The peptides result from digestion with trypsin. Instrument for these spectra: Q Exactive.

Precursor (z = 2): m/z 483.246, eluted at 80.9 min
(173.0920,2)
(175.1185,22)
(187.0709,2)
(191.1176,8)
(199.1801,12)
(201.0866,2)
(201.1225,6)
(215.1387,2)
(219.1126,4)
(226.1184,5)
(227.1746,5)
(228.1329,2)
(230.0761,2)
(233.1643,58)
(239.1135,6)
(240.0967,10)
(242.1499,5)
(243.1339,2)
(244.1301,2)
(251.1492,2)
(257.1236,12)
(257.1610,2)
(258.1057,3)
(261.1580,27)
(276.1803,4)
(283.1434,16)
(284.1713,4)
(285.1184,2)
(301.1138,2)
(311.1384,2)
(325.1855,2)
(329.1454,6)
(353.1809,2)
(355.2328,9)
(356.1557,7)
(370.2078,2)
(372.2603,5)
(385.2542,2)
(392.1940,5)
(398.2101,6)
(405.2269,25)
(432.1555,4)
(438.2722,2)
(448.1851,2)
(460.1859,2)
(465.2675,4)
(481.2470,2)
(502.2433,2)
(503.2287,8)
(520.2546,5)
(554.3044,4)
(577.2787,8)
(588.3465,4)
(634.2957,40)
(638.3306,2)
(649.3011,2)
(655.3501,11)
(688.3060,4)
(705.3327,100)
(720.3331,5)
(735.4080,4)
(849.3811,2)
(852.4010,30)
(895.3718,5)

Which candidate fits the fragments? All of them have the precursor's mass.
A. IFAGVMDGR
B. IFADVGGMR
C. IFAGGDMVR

Choose C, IFAGGDMVR.

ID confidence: 99%
Assignments: 175.1185 is y1, 405.2269 is y3, 520.2546 is y4, 577.2787 is y5, 634.2957 is y6, 705.3327 is y7, 852.4010 is y8, 261.1580 is b2, 257.1610 is y2-NH3, 502.2433 is y4-H2O, 503.2287 is y4-NH3, 688.3060 is y7-NH3, 233.1643 is a2, 191.1176 is internal-FA-CO, 219.1126 is internal-FA, 230.0761 is internal-GGD, 301.1138 is internal-AGGD